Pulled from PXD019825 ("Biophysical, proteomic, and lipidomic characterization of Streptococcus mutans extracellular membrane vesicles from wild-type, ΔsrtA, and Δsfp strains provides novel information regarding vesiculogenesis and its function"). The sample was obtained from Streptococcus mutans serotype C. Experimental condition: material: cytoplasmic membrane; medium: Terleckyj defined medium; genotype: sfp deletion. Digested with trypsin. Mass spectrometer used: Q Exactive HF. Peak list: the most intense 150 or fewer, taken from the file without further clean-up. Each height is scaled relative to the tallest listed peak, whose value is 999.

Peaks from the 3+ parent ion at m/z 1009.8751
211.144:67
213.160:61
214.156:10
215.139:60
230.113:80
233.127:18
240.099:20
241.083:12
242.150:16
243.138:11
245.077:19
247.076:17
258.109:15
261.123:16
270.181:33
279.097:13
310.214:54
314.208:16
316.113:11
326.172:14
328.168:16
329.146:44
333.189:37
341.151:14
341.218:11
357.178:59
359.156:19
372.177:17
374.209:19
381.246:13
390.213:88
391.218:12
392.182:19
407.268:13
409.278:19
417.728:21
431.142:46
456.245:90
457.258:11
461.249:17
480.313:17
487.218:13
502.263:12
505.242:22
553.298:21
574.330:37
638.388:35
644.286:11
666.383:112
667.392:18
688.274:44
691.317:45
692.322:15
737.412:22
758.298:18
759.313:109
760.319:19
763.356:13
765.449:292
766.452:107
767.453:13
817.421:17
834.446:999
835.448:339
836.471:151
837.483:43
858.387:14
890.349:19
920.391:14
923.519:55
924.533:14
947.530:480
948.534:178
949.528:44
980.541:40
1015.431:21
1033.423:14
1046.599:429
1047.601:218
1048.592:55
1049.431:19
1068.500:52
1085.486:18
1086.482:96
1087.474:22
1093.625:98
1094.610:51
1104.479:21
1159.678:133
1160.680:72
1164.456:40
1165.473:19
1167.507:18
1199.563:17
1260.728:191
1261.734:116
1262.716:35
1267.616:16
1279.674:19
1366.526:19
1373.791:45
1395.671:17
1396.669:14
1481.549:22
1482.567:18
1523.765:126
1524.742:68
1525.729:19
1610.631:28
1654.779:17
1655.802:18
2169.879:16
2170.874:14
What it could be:
1) VLGADPLVASGIGEEDMLTLVLPYIQSAR, 99%
Mods: none
Chemical formula: C135H223N33O43S
Calculated mass: 3026.5998 Da
Precursor mass error: +1.2 ppm
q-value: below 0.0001
Protein match: Dipeptidase (IGS65_001815, A0AAX1K648)
Taxon: Streptococcus mutans
Precursor neutral mass: 3026.603 Da
Residues whose order the peaks leave open: V1-L2, A9-S10, G13-D16, M17-L18, P23-Y24, S27-R29
Marked peaks: 211.144 [int. PL], 213.160 [b2], 214.156 [int. IQ-CO], 215.139 [int. LT], 233.127 [int. PY-CO], 242.150 [int. IQ], 245.077 [int. ED], 247.076 [int. DM], 261.123 [int. PY], 270.181 [b3], 310.214 [int. PLV], 314.208 [int. TLV], 316.113 [int. GEE], 326.172 [int. DPL], 333.189 [y3], 341.218 [b4], 357.178 [int. LGAD], 374.209 [int. LPY], 381.246 [int. PLVA], 417.728 [y7++], 431.142 [int. GEED], 456.245 [b5], 461.249 [y4], 502.263 [int. PYIQ], 553.298 [b6], 574.330 [y5], 638.388 [a7], 666.383 [b7], 667.392 [b7 M+1], 765.449 [b8], 766.452 [b8 M+1], 767.453 [b8 M+2], 817.421 [y7-NH3], 834.446 [y7], 835.448 [y7 M+1], 923.519 [b10], 947.530 [y8], 948.534 [y8 M+1], 980.541 [b11], 1046.599 [y9], 1047.601 [y9 M+1], 1093.625 [b12], 1159.678 [y10], 1160.680 [y10 M+1], 1260.728 [y11], 1261.734 [y11 M+1], 1523.765 [b16]